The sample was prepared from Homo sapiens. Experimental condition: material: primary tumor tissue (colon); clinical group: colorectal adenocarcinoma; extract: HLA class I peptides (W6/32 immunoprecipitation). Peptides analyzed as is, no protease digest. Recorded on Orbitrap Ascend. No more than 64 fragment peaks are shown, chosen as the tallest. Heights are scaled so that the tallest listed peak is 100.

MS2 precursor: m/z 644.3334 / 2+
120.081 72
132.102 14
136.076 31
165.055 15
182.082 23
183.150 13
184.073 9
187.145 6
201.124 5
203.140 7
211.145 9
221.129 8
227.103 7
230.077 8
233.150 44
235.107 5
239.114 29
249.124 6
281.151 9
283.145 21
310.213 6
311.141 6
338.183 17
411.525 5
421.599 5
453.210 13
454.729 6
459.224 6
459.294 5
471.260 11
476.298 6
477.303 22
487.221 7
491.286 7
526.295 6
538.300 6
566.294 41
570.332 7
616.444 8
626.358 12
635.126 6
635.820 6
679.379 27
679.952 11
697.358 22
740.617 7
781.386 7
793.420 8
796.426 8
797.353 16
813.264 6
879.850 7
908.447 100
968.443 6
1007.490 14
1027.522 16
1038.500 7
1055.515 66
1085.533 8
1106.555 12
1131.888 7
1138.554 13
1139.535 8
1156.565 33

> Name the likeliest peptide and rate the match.
  THVDILNDFTL, 0.99

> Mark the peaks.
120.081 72 immonium F
132.102 14 y1
136.076 31 ?
165.055 15 ?
182.082 23 ?
183.150 13 ?
184.073 9 ?
187.145 6 ?
201.124 5 ?
203.140 7 ?
211.145 9 ?
221.129 8 int(FT-CO)
227.103 7 ?
230.077 8 int(ND)
233.150 44 y2
235.107 5 ?
239.114 29 b2
249.124 6 int(FT)
281.151 9 ?
283.145 21 ?
310.213 6 ?
311.141 6 ?
338.183 17 b3
411.525 5 ?
421.599 5 ?
453.210 13 b4
454.729 6 b8++
459.224 6 ?
459.294 5 ?
471.260 11 ?
476.298 6 ?
477.303 22 ?
487.221 7 ?
491.286 7 ?
526.295 6 ?
538.300 6 a5
566.294 41 b5
570.332 7 ?
616.444 8 ?
626.358 12 ?
635.126 6 ?
635.820 6 p-NH3++
679.379 27 b6
679.952 11 ?
697.358 22 ?
740.617 7 ?
781.386 7 ?
793.420 8 b7
796.426 8 ?
797.353 16 ?
813.264 6 ?
879.850 7 ?
908.447 100 b8
968.443 6 ?
1007.490 14 ?
1027.522 16 a9
1038.500 7 b9-NH3
1055.515 66 b9
1085.533 8 ?
1106.555 12 ?
1131.888 7 ?
1138.554 13 b10-H2O
1139.535 8 b10-NH3
1156.565 33 b10

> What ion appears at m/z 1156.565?
Assignment for m/z 1156.565: b10, i.e. the first 10 residues (THVDILNDFT), charge 1+.

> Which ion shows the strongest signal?
The ion b8 gives the peak at m/z 908.447; it corresponds to the first 8 residues (THVDILND), charge 1+.

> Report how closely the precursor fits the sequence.
Theory gives m/z 644.3326; the error is then +1.2 ppm.